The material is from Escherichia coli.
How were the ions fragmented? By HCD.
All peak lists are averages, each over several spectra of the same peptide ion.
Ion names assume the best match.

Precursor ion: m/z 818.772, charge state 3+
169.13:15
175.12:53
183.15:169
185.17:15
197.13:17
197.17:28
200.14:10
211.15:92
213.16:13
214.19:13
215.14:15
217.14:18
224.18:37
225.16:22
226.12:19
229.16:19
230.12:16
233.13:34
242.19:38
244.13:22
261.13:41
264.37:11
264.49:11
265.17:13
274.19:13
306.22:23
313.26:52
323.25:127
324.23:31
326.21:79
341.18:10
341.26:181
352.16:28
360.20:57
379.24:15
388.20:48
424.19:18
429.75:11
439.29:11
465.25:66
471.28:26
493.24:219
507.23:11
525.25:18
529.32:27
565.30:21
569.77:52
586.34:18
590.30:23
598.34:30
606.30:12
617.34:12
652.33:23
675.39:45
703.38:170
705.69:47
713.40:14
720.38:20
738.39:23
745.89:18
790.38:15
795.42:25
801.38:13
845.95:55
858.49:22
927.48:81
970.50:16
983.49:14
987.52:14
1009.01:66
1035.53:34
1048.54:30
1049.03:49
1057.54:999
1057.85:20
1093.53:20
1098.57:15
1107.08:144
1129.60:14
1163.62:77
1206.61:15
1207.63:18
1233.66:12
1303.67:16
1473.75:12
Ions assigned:
175.12  y1 +R
529.32  y4 +TPR
265.17  y4 2+
858.49  y7 +SLE
429.75  y7 2+
987.52  y8 +E
1233.66  y10 +FV
617.34  y10 2+
745.89  y12 2+ +QE
795.42  y13 2+ +V
845.95  y14 2+ +T
927.48  y15 2+ +Y
1009.01  y16 2+ +Y
1057.54  y17 2+ +P
1107.08  y18 2+ +V
738.39  y18 3+
1163.62  y19 2+ +L
242.19  b2 +KL
341.26  b3 +V
970.50  y8-NH3
1473.75  y12-NH3
1048.54  y17-H2O 2+
1049.03  y17-NH3 2+
1098.57  y18-NH3 2+
224.18  b2-H2O
225.16  b2-NH3
323.25  b3-H2O
324.23  b3-NH3
211.15  b4-NH3 2+
214.19  a2
313.26  a3
169.13  internal-VP-CO
185.17  internal-LV-CO
197.13  internal-VP
213.16  internal-LV
233.13  internal-PY-CO
261.13  internal-PY
360.20  internal-VPY
424.19  internal-PYY
First choice: KLVPYYTVQEFVESLETPRR (99%)
Mods: none; Intensity explained: 62%; Bond coverage: 13 of 19; Order not shown by the fragments: Q9-E10, F11-V12, S14-E16, T17-R19